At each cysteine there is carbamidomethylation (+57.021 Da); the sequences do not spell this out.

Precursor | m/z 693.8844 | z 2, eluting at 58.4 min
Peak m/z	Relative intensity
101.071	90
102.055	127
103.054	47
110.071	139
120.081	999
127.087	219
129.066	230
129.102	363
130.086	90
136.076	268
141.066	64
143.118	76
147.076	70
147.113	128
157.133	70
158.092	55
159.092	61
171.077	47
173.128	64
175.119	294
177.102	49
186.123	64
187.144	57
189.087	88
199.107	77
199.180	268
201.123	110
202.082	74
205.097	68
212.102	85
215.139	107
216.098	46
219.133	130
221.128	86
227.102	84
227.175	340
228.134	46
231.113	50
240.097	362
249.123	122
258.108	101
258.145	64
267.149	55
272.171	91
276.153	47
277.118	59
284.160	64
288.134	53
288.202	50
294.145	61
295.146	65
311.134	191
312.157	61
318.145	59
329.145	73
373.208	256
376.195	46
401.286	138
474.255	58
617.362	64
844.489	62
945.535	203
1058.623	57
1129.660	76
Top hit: EQAITNLTDLLR
Confidence: high
Mods: none
Monoisotopic mass: 1385.7514 Da
Error: +2.0 ppm
Explained intensity: 25%
Residues whose order the peaks leave open: E1-Q2, N6-L7, T8-D9
Peak assignments:
101.07	imm. Q
102.06	a1
158.09	y1-NH3
175.12	y1
240.10	b2-H2O
258.11	b2
288.20	y2
311.13	b3-H2O
329.15	b3
401.29	y3
617.36	y5
844.49	y7
945.54	y8
1058.62	y9
1129.66	y10

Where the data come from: The protein sample was treated with trypsin for digestion. The experiment used HCD for fragmentation.